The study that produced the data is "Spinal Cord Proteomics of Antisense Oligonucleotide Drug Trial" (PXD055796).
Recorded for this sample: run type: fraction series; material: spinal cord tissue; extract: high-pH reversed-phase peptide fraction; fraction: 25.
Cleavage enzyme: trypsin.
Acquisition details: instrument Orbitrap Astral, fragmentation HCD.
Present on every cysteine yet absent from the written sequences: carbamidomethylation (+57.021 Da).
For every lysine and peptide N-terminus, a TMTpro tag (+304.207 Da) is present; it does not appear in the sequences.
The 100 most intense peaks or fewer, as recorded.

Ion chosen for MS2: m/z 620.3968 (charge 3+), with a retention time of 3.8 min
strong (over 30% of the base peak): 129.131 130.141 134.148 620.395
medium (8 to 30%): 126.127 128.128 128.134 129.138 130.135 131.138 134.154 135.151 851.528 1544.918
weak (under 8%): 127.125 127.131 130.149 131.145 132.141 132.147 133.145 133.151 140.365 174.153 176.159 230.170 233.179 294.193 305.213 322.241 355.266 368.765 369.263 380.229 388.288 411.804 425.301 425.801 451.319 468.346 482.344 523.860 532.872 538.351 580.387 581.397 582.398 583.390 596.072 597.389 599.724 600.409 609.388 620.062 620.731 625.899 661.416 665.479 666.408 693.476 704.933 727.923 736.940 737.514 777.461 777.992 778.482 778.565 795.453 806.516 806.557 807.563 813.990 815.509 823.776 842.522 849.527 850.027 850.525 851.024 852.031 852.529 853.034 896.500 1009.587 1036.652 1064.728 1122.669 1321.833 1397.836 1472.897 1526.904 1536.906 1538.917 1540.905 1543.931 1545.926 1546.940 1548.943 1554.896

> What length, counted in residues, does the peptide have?
9 amino acid residues.

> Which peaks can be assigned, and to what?
- 130.141: reporter ion
- 129.131: reporter ion
- 620.395: precursor 3+
- 134.148: reporter ion
- 128.128: reporter ion
- 130.135: reporter ion
- 128.134: reporter ion
- 129.138: reporter ion
- 131.138: reporter ion
- 126.127: reporter ion
- 135.151: reporter ion
- 134.154: reporter ion
- 131.145: reporter ion
- 133.151: reporter ion
- 896.500: y(6)
- 666.408: y(4)
- 132.141: reporter ion
- 425.801: b(2) 2+
- 482.344: b(3) 2+
- 132.147: reporter ion
- 1009.587: y(7)
- 127.131: reporter ion
- 597.389: b(5) 2+
- 369.263: b(1) 2+
- 620.731: precursor 3+ M+1
- 795.453: y(5)
- 625.899: b(6) 2+
- 538.351: y(2)
- 305.213: tag ion
- 451.319: y(1)
- 127.125: reporter ion
- 532.872: b(4) 2+
- 1122.669: y(8)
- 661.416: b(7) 2+
- 133.145: reporter ion
- 609.388: y(3)
- 737.514: b(1)
- 1064.728: b(4)
- 704.933: b(8) 2+
- 523.860: b(4)-H2O 2+
- 1321.833: b(7)
- 130.149: reporter ion

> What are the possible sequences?
KLITEGASK
P(correct): 99%